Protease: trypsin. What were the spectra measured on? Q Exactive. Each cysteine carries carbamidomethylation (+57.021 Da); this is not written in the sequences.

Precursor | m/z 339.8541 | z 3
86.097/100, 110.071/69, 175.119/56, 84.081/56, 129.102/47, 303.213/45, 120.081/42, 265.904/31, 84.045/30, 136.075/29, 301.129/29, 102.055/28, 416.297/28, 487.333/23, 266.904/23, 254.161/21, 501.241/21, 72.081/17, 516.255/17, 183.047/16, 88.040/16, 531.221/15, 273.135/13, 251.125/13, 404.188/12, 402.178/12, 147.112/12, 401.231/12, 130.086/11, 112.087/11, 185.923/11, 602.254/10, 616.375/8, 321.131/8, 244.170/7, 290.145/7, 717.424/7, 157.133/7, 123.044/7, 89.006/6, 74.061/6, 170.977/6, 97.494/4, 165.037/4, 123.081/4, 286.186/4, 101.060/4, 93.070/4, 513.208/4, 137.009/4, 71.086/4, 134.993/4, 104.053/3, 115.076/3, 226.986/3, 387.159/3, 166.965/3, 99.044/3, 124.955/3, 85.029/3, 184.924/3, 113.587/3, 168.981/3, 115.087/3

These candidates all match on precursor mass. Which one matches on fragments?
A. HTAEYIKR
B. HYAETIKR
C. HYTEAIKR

C
The matched b and y ions number 4 for A, 6 for B and 11 for C.

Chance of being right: 99%
Peak annotations: T immonium at 74.061 | E-H2O immonium at 84.045 | K-NH3 immonium at 84.081 | L/I immonium at 86.097 | E immonium at 102.055 | H immonium at 110.071 | R-NH3 immonium at 112.087 | Y immonium at 136.075 | y1 at 175.119 | y4++ at 244.170 | a2 at 273.135 | y2-NH3 at 286.186 | b2 at 301.129 | y2 at 303.213 | b3 at 402.178 | y3 at 416.297 | y4 at 487.333 | b4-H2O at 513.208 | b4 at 531.221 | b5 at 602.254 | y5 at 616.375 | y6 at 717.424
Likely also present: RPFDPNDR [z=3] - b2 at 254.161 | y2 at 290.145 | b3 at 401.231 | y3 at 404.188 | y4 at 501.241 | b4 at 516.255